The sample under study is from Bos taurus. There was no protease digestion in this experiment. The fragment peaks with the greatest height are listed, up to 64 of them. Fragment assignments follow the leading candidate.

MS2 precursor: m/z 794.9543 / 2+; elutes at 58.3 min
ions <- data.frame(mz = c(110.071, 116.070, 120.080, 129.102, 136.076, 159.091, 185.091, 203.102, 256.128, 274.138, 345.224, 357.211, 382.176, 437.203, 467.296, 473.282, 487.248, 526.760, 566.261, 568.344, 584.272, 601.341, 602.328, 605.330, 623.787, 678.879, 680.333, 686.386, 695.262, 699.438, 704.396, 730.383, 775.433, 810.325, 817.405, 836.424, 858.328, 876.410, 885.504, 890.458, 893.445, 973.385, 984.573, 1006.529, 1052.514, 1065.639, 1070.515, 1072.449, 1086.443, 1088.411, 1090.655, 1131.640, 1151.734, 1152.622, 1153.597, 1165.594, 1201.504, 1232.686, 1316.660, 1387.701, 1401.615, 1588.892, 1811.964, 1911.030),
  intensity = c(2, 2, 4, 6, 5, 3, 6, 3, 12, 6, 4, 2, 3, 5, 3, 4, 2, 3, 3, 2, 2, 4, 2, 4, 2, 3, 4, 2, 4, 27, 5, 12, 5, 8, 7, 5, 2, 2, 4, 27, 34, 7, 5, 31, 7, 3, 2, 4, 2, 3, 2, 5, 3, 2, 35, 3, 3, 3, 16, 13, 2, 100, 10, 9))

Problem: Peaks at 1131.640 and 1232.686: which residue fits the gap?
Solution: The spacing of 101.046 matches threonine (T), whose residue mass is 101.048.

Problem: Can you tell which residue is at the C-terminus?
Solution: Leucine or isoleucine [L/I].

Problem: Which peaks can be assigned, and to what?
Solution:
ion	m/z
y7	699.438
y9 +AD	885.504
y10 +V	984.573
y11 +F	1131.640
y12 +T	1232.686
b3 +KDL	357.211
b5 +TF	605.330
b6 +V	704.396
b7 +A	775.433
b8 +D	890.458
b13 2+	678.879
b6-H2O	686.386
p	1588.892
imm. F	120.080

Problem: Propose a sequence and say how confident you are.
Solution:
#1 KDLTFVADPKAGITI | secure, 99%
Another precursor seems to contribute: HVPQTSSVFSIEVYPEDHSEP, charge 3, m/z 795.37; its peaks: y1 116.070, y7 810.325, b8 836.424, y8 973.385, y9 1072.449, y10 1201.504, y12 1401.615